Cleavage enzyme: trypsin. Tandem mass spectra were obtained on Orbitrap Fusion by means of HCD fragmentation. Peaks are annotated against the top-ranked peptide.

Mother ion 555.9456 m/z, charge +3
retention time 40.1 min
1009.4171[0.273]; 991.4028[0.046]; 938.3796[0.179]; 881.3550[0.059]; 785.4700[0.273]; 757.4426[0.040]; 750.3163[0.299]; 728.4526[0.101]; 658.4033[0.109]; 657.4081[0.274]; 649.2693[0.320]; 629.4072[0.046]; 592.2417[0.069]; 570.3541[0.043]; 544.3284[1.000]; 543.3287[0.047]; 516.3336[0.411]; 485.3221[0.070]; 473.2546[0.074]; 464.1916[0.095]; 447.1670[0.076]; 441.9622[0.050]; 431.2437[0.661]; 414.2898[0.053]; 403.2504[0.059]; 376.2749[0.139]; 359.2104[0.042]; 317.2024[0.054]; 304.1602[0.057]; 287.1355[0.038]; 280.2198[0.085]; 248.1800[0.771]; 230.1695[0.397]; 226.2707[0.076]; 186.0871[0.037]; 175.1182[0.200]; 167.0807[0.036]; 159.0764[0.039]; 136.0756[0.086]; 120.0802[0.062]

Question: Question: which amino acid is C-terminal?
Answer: Arginine, R.

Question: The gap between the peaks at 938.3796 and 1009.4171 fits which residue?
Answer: The observed gap, 71.0375, agrees with the residue mass of alanine (A), 71.0371.

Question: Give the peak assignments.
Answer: int TG 159.08, y1 175.12, int GQ 186.09, intact tag 230.17, y2-NH3 287.14, y2 304.16, b1 317.20, a2 403.25, b2 431.24, y3-NH3 447.17, y3 464.19, a3 516.33, b3 544.33, y5 649.27, b4 657.41, b5 728.45, y6 750.32, b6 785.47, y7 881.36, y8 938.38, y9-H2O 991.40, y9 1009.42

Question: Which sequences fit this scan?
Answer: [TMT6plex]-SNLIAGMTGQC[Carbamidomethyl]ER
Est. probability: 99%